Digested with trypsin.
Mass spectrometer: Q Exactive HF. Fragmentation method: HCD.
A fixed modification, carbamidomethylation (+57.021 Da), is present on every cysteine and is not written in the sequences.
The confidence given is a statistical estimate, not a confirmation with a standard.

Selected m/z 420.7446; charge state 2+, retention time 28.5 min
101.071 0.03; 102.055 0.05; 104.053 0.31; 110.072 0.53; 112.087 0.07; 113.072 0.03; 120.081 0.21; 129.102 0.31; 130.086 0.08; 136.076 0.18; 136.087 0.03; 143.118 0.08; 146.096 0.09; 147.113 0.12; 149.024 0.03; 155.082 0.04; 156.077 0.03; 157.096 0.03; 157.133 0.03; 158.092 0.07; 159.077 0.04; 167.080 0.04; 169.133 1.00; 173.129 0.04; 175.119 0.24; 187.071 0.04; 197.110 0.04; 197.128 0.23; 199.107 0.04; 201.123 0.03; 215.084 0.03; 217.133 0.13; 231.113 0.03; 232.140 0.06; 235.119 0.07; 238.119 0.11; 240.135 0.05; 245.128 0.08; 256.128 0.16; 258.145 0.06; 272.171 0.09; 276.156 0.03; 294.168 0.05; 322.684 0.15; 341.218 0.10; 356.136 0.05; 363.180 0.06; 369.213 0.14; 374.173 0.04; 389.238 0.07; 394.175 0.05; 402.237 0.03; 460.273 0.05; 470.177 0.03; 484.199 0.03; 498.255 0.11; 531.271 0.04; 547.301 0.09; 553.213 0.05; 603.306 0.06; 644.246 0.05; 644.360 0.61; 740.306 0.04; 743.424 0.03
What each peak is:
m/z 147.113: y1+
m/z 276.156: y2+
m/z 389.238: y3+
m/z 460.273: y4+
m/z 547.301: y5+
m/z 644.360: y6+
m/z 322.684: y6++
m/z 743.424: y7+
m/z 197.128: b2+
m/z 129.102: y1-H2O+
m/z 130.086: y1-NH3+
m/z 258.145: y2-H2O+
m/z 169.133: a2+
m/z 238.119: internal PSA-H2O
m/z 256.128: internal PSA
m/z 369.213: internal PSAL
m/z 498.255: internal PSALE
m/z 102.055: imm E
Candidates, best first:
- PVPSALEK (99%)
Share of listed intensity explained: 49%
Cleavages seen: 7 of 7
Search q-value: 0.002